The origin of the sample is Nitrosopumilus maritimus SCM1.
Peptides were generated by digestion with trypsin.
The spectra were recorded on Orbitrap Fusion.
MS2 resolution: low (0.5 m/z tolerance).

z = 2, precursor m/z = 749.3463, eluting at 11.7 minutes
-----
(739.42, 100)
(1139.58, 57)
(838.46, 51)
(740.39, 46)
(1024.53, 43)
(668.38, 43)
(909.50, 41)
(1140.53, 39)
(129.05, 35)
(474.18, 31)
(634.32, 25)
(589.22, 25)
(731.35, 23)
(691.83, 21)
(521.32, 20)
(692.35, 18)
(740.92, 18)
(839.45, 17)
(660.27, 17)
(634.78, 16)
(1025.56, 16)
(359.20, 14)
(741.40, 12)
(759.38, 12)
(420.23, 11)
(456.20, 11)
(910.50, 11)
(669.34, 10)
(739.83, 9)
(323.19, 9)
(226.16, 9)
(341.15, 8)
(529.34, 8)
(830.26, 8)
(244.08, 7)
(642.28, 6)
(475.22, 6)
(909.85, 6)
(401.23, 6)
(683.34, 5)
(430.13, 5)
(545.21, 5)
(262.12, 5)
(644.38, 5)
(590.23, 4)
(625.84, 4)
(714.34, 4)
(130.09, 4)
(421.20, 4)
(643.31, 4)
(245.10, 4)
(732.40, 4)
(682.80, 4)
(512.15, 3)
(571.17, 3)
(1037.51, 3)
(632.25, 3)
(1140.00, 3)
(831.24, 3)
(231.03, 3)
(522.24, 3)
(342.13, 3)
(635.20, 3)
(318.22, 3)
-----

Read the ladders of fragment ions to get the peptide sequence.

The precursor is at m/z 749.3463, its charge is 2+, and its neutral mass is 1496.678 Da.

y series, read from the C-terminus, starting from water plus a proton (19.018):
y2 262.12: +243.10 = a gap consistent with D + K/Q, or E + N, or G + W, or R + S
y4 420.23: +158.11 = a gap consistent with A + S, or G + T
y5 521.32: +101.09 = T
y6 668.38: +147.06 = F
y7 739.42: +71.04 = A
y8 838.46: +99.04 = V
y9 909.50: +71.04 = A
y10 1024.53: +115.03 = D
y11 1139.58: +115.05 = D
The last y ion falls 358.11 short of MH+, which corresponds to a stretch of undetermined residues

The b-ion series, read from the N-terminus, with a start of 1.007 (one proton):
b2 231.03: +230.02 = a gap consistent with D + D, or E + T, or M + V
b3 359.20: +128.17 = K/Q
b4 474.18: +114.98 = D
b5 589.22: +115.04 = D
b6 660.27: +71.05 = A
b7 759.38: +99.11 = V
b8 830.26: +70.88 = A

Putting the steps together: [230.02 Da](K/Q)DDAVAFT[158.11 Da][243.10 Da]. This is not a full sequence.

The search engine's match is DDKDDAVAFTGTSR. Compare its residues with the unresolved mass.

- DD: calculated 230.054, observed 230.02
- GT: calculated 158.069, observed 158.11
- SR: calculated 243.133, observed 243.10
Its calculated mass is 1496.674 Da, and the precursor gives 1496.678.

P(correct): 99%
Fragment annotation:
y7 739.42
y11 1139.58
y8 838.46
y10 1024.53
y6 668.38
y9 909.50
b4 474.18
y12++ 634.32
b5 589.22
a7 731.35
y13++ 691.83
y5 521.32
y8 13C 839.45
b6 660.27
y10 13C 1025.56
b3 359.20
b7 759.38
y4 420.23
b4-H2O 456.20
y6 13C 669.34
b3-H2O 341.15
b8 830.26
y2-H2O 244.08
b6-H2O 642.28
b4 13C 475.22
y2 262.12
b5 13C 590.23
y4 13C 421.20
y13-H2O++ 682.80
b5-H2O 571.17
a6 632.25
b8 13C 831.24
b2 231.03
y5 13C 522.24